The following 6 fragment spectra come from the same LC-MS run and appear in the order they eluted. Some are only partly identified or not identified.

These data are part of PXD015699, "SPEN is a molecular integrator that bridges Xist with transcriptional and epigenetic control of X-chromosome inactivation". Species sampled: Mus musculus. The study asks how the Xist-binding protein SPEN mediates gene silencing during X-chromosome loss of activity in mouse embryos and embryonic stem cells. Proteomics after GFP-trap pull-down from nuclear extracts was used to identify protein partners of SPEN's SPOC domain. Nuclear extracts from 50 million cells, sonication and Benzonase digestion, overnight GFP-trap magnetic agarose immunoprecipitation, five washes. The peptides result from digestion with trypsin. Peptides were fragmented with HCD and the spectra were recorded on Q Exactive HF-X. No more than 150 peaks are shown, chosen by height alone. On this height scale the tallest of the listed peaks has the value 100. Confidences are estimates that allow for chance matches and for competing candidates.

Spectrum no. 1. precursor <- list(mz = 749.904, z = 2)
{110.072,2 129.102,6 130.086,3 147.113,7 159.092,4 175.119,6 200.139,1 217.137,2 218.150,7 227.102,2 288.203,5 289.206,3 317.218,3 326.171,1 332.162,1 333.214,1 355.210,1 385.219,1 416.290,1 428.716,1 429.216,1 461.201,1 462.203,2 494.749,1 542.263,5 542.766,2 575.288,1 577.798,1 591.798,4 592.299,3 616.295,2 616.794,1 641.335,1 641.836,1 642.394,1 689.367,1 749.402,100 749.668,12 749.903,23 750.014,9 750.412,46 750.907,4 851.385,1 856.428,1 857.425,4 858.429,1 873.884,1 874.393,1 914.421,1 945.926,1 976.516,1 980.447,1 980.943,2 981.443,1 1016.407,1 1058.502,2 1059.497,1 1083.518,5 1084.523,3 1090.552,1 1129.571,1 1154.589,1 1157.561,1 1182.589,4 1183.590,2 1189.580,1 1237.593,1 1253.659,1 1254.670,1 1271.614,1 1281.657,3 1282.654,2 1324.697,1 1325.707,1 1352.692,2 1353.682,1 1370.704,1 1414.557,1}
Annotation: 147.113 -> y1 +K, 218.150 -> y2 +A, 317.218 -> y3 +V, 416.290 -> y4 +V, 857.425 -> b8, 429.216 -> b8^2, 1083.518 -> b10 +PE, 542.263 -> b10^2, 1182.589 -> b11 +V, 591.798 -> b11^2, 1281.657 -> b12 +V, 641.335 -> b12^2, 1352.692 -> b13 +A, 129.102 -> y1-H2O, 130.086 -> y1-NH3, 200.139 -> y2-H2O, 1324.697 -> y13-H2O, 1154.589 -> a11, 1253.659 -> a12, 749.903 -> p^2, 227.102 -> int PE, 326.171 -> int PEV, 332.162 -> int SPF, 461.201 -> int FSPE, 542.766 -> b10^2+i, 592.299 -> b11^2+i, 641.836 -> b12^2+i, 858.429 -> b8+i, 1084.523 -> b10+i, 1183.590 -> b11+i, 1254.670 -> a12+i, 1282.654 -> b12+i, 1325.707 -> y13-H2O+i
Interpretation: RPGQSPFSPEVVAK
P(correct): 0.90

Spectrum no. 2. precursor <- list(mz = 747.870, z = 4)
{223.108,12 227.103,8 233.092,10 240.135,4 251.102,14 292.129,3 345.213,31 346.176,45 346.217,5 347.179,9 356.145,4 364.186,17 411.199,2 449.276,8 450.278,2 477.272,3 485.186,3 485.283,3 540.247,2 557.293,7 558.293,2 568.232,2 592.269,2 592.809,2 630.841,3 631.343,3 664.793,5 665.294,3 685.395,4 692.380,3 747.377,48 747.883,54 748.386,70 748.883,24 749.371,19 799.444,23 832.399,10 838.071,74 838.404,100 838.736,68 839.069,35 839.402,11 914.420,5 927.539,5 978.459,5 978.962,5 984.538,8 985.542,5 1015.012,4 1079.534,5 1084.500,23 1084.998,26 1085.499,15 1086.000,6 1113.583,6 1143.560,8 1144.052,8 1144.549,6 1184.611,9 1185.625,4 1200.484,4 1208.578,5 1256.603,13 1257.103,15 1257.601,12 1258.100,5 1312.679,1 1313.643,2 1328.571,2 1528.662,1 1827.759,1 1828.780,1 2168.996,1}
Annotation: 345.213 -> y3 +PTK, 557.293 -> y5 +PD, 685.395 -> y6 +K, 984.538 -> y9 +GLE, 1113.583 -> y10 +E, 1184.611 -> y11 +A, 592.809 -> y11^2, 692.380 -> y13^2 +AK, 1143.560 -> y20^2, 1256.603 -> y22^2 +PE, 838.071 -> y22^3, 251.102 -> b2 +YS, 364.186 -> b3 +L, 477.272 -> b4 +I, 832.399 -> b7 +PEE, 233.092 -> b2-H2O, 346.176 -> b3-H2O, 1313.643 -> b23-H2O^2, 223.108 -> a2, 449.276 -> a4, 227.103 -> int PE, 356.145 -> int PEE, 485.186 -> int PEEE, 346.217 -> y3+i, 347.179 -> b3-H2O+i, 450.278 -> a4+i, 558.293 -> y5+i, 838.404 -> y22^3+i, 838.736 -> y22^3+2i, 839.069 -> y22^3+3i, 985.542 -> y9+i, 1144.052 -> y20^2+i, 1144.549 -> y20^2+2i, 1257.103 -> y22^2+i, 1257.601 -> y22^2+2i, 1258.100 -> y22^2+3i
Interpretation: YSLIPEEEEEKEEAKAEGLEKPDPTK
P(correct): 0.90

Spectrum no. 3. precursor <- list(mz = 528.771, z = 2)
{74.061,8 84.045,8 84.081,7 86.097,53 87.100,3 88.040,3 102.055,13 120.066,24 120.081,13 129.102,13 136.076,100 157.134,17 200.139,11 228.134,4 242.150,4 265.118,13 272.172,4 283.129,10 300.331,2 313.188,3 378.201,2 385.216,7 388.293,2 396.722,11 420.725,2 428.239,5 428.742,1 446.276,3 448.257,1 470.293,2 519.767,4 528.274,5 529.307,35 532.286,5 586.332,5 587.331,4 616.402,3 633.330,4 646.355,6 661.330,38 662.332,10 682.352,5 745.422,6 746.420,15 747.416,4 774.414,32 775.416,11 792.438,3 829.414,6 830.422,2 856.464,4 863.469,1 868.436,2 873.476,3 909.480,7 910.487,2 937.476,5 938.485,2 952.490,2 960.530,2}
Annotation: 120.066 -> y1 +T, 283.129 -> y2 +Y, 385.216 -> b3 +RID, 532.286 -> b4 +F, 661.330 -> b5 +E, 774.414 -> b6 +L, 937.476 -> b7 +Y, 102.055 -> y1-H2O, 265.118 -> y2-H2O, 378.201 -> y3-H2O, 633.330 -> a5, 746.420 -> a6, 909.480 -> a7, 519.767 -> p-H2O^2, 74.061 -> imm. T, 84.045 -> imm. E-H2O, 86.097 -> imm. L/I, 88.040 -> imm. D, 120.081 -> imm. F, 136.076 -> imm. Y, 87.100 -> imm. L/I+i, 662.332 -> b5+i, 775.416 -> b6+i, 910.487 -> a7+i, 938.485 -> b7+i
Interpretation: RIDFELYT
P(correct): 0.99

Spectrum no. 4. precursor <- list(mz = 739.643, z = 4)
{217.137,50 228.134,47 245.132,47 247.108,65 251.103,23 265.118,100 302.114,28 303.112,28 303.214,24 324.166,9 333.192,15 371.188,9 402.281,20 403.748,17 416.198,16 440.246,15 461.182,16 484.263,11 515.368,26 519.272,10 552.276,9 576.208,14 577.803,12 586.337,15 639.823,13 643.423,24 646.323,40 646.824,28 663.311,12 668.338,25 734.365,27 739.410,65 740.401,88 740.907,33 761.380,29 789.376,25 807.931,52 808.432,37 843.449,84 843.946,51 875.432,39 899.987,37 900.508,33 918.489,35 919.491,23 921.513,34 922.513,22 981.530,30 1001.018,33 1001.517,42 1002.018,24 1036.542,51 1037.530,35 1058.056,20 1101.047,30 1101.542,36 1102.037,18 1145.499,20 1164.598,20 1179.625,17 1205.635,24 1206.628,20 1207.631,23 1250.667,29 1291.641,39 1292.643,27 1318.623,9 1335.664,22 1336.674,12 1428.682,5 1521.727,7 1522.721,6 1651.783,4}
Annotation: 577.803 -> y11^2, 1291.641 -> y12 +H, 646.323 -> y12^2, 1001.018 -> y19^2, 245.132 -> b2 +LM, 217.137 -> a2, 646.824 -> y12^2+i, 1001.517 -> y19^2+i, 1002.018 -> y19^2+2i, 1292.643 -> y12+i
Interpretation: LMVQAADLLSAIHTSLHHGIQAQNGTTK
P(correct): 0.60
Lower-ranked matches: anything else [0.40]
Likely also present: EYWDYESHVVEWGNQDDYQLVRK/4 at m/z 740.34, with 303.214 -> y2, 402.281 -> y3, 515.368 -> y4, 643.423 -> y5, 921.513 -> y7, 1036.542 -> y8, 1164.598 -> y9, 1335.664 -> y11

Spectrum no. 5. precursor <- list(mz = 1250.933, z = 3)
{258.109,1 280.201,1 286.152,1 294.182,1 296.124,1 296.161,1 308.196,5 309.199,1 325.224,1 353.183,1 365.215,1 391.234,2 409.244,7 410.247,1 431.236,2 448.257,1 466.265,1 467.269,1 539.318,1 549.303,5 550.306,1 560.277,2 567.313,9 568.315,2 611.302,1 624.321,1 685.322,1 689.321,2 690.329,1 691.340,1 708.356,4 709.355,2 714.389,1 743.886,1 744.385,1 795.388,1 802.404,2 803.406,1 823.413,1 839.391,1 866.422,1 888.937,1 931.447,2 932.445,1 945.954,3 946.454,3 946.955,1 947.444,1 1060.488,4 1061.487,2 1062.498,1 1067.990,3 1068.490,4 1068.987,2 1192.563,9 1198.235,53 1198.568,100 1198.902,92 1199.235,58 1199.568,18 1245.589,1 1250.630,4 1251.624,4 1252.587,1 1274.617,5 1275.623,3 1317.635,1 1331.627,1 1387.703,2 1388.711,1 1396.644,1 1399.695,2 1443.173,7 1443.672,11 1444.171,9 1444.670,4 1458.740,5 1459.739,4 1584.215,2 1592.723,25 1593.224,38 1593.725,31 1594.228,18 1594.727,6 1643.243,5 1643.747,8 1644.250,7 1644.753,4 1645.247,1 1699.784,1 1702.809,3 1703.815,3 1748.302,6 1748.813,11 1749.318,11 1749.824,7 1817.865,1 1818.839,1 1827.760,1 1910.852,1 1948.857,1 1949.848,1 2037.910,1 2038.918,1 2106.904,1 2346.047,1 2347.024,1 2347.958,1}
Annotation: 431.236 -> y3 +QQR, 560.277 -> y4 +E, 689.321 -> y5 +E, 802.404 -> y6 +L, 931.447 -> y7 +E, 1060.488 -> y8 +E, 1274.617 -> y10 +TL, 1387.703 -> y11 +L, 1458.740 -> y12 +A, 1702.809 -> y14 +ED, 1948.857 -> y16 +MD, 2346.047 -> y21, 1443.173 -> y26^2, 1592.723 -> y29^2 +PSD, 1643.243 -> y30^2 +T, 1699.784 -> y31^2 +L, 1198.235 -> y33^3 +PP, 353.183 -> b4, 466.265 -> b5 +L, 567.313 -> b6 +T, 866.422 -> b9 +PSD, 286.152 -> y2-NH3, 1584.215 -> y29-NH3^2, 448.257 -> b5-H2O, 549.303 -> b6-H2O, 539.318 -> a6, 258.109 -> int EQ, 296.161 -> int TPP, 308.196 -> int PPL, 409.244 -> int TPPL, 550.306 -> int PQARP, 611.302 -> int PLTPSD, 309.199 -> int PPL+i, 410.247 -> int TPPL+i, 467.269 -> b5+i, 568.315 -> b6+i, 690.329 -> y5+i, 803.406 -> y6+i, 932.445 -> y7+i, 1061.487 -> y8+i, 1062.498 -> y8+2i, 1198.568 -> y33^3+i, 1198.902 -> y33^3+2i, 1199.235 -> y33^3+3i, 1275.623 -> y10+i, 1388.711 -> y11+i, 1443.672 -> y26^2+i, 1444.171 -> y26^2+2i, 1444.670 -> y26^2+3i, 1459.739 -> y12+i, 1593.224 -> y29^2+i, 1593.725 -> y29^2+2i, 1594.228 -> y29^2+3i, 1643.747 -> y30^2+i, 1644.250 -> y30^2+2i, 1644.753 -> y30^2+3i, 1703.815 -> y14+i, 1949.848 -> y16+i
Interpretation: GTPPLTPSDSPQARPAASAMDEDALTLEELEEQQR
P(correct): 0.99

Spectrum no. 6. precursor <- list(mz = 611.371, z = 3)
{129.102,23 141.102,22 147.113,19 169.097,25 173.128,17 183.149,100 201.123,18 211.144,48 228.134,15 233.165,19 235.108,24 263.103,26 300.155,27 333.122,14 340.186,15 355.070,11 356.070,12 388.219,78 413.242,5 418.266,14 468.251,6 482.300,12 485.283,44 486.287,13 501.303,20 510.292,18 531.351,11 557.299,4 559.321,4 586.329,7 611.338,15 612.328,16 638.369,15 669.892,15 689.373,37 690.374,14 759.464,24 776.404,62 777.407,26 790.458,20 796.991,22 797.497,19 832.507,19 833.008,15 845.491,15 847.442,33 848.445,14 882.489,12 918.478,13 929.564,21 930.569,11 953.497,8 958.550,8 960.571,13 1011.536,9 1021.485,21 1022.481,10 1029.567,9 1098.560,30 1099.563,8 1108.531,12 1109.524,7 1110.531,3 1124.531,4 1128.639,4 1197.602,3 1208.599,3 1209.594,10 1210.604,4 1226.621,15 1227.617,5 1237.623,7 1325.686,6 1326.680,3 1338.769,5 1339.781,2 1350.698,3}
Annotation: 147.113 -> y1 +K, 418.266 -> y4 +ASL, 531.351 -> y5 +L, 759.464 -> y7 +DL, 929.564 -> y9 +GL, 796.991 -> y15^2, 832.507 -> y16^2 +A, 169.097 -> b2 +AP, 790.458 -> b8, 960.571 -> b10 +LG, 129.102 -> y1-H2O, 201.123 -> y4-NH3^2, 586.329 -> b12-NH3^2, 141.102 -> a2, 413.242 -> int DLLA, 797.497 -> y15^2+i, 833.008 -> y16^2+i, 930.569 -> y9+i
Interpretation: APAPRPSLLGLDLLASLK
P(correct): 0.99